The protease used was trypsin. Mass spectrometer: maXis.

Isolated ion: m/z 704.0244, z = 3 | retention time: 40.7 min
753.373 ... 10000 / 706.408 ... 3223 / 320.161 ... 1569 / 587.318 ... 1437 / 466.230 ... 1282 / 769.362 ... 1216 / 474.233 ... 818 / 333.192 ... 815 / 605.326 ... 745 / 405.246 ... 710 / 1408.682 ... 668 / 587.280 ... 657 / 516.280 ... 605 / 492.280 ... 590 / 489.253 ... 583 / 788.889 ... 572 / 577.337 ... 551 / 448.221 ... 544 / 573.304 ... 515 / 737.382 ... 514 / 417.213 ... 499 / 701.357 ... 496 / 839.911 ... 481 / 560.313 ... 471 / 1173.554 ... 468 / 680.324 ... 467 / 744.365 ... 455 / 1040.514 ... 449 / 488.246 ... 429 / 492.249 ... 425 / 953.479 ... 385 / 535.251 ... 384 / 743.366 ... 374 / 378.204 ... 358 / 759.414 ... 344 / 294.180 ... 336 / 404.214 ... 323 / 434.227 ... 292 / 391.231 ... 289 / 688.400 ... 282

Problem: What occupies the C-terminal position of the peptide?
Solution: Lysine [K].

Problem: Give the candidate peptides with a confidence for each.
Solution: VGYLTAPPVGN(+0.98)SLAPHSDWK
Match confidence: 90%

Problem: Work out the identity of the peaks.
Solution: 294.180 = internal-PPV, 320.161 = b3, 333.192 = y2, 378.204 = internal-YLT, 448.221 = y3, 466.230 = internal-PPVGN(+0.98), 516.280 = b5-H2O, 535.251 = y4, 577.337 = a6, 587.318 = b6-H2O, 605.326 = b6, 744.365 = y14-H2O^2, 753.373 = y14^2, 769.362 = y6, 788.889 = y15^2, 953.479 = y8, 1040.514 = y9, 1408.682 = y13

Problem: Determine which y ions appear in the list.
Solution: y2, y3, y4, y6, y8, y9, y13, y14 and y15.

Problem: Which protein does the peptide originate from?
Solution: Protein HLB1 (HLB1, Q9FHY8), residues 433 to 452 (other genes whose proteins hold it: 3).